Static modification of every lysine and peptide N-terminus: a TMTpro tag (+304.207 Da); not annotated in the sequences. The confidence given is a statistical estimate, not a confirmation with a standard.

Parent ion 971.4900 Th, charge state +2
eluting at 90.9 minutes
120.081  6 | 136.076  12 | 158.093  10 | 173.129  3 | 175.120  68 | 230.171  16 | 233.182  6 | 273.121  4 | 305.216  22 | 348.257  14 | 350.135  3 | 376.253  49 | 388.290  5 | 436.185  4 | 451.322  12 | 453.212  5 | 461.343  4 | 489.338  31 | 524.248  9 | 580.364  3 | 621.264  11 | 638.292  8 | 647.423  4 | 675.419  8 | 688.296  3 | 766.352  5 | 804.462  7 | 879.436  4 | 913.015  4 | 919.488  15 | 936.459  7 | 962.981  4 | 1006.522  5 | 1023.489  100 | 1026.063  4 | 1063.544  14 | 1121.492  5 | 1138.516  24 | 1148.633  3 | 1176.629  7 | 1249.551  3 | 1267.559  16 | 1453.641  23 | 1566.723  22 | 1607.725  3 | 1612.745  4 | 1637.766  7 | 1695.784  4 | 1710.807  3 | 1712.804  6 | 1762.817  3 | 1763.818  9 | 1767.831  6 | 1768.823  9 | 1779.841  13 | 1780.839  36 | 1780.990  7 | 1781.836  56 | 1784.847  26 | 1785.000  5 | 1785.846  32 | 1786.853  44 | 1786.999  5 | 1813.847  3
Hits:
1) ALWEDSGIQNAYDR: confident, 99%
Molecular formula: C79[13C]7H129N21[15N]2O28
Calculated mass: 1940.9553 Da
Share of listed intensity explained: 60%
Source protein: Guanine nucleotide-binding protein subunit alpha-13 (Gna13, P27601)
Taxon: Mus musculus
Precursor neutral mass: 1940.965 Da
Order taken from the database: Y12-D13
What each peak is: 136.076 = imm Y, 158.093 = y1-NH3, 175.120 = y1, 273.121 = y2-NH3, 305.216 = whole tag, 348.257 = a1, 350.135 = int. AYD, 376.253 = b1, 436.185 = y3-NH3, 453.212 = y3, 461.343 = a2, 489.338 = b2, 524.248 = y4, 621.264 = y5-NH3, 638.292 = y5, 647.423 = a3, 675.419 = b3, 766.352 = y6, 804.462 = b4, 879.436 = y7, 919.488 = b5, 936.459 = y8, 962.981 = precursor-NH3++, 1006.522 = b6, 1023.489 = y9, 1063.544 = b7, 1121.492 = y10-NH3, 1138.516 = y10, 1148.633 = a8, 1176.629 = b8, 1249.551 = y11-H2O, 1267.559 = y11, 1453.641 = y12, 1566.723 = y13

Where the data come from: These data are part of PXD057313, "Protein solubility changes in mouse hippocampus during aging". Sampled organism(s): Mus musculus. The sample: run type: fraction series; material: hippocampus; fraction: 40. Enzyme: trypsin. Measured on Orbitrap Exploris 480 (HCD).